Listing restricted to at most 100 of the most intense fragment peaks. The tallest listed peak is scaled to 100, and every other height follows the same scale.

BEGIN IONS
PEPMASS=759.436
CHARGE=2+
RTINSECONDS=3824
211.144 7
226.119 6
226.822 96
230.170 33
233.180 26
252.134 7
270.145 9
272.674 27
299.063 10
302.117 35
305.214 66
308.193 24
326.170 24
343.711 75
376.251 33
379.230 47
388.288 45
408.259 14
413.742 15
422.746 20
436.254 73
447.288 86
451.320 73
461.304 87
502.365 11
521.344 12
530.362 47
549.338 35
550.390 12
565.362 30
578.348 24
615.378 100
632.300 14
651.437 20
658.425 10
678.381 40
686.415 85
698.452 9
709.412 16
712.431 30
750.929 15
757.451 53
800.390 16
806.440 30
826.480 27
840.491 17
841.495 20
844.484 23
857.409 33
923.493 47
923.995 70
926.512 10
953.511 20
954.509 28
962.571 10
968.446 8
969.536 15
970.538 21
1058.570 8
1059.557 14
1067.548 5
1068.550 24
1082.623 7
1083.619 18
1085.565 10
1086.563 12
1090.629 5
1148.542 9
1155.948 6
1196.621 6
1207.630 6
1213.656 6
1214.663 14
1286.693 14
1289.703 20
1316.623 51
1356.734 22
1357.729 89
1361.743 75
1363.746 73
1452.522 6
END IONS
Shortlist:
* [TMTpro]-MLEQFNK[TMTpro], probability 60%
* [TMTpro]-MIEQFNK[TMTpro], probability 35%
Precursor neutral mass: 1516.857 Da
Fragment ions (best match): 451.320 [y1], 565.362 [y2], 712.431 [y3], 840.491 [y4], 969.536 [y5], 1082.623 [y6], 436.254 [b1], 549.338 [b2], 678.381 [b3], 806.440 [b4], 953.511 [b5], 1067.548 [b6], 408.259 [a1], 521.344 [a2], 750.929 [precursor-NH3^2+], 305.214 [cleaved tag]
Probable second peptide in the scan: [TMTpro]-AAPAAASMTIPK[TMTpro]PAYQGPAGAAEER, charge 4, m/z 759.41; its peaks: 447.288 [b2], 615.378 [b4], 632.300 [y6], 686.415 [b5], 757.451 [b6], 800.390 [y8], 844.484 [b7], 857.409 [y9], 1316.623 [y13]

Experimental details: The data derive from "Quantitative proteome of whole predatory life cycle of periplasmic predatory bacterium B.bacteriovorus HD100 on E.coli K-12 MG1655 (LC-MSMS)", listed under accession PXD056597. The biological source of the sample is Bdellovibrio bacteriovorus HD100. Sample conditions: strain: HD100 and K-12 MG1655; material: cell pellet; genotype: wild type; medium: Ca/HEPES buffer. Proteins were proteolysed with trypsin. The measurements were made on Orbitrap Fusion Lumos.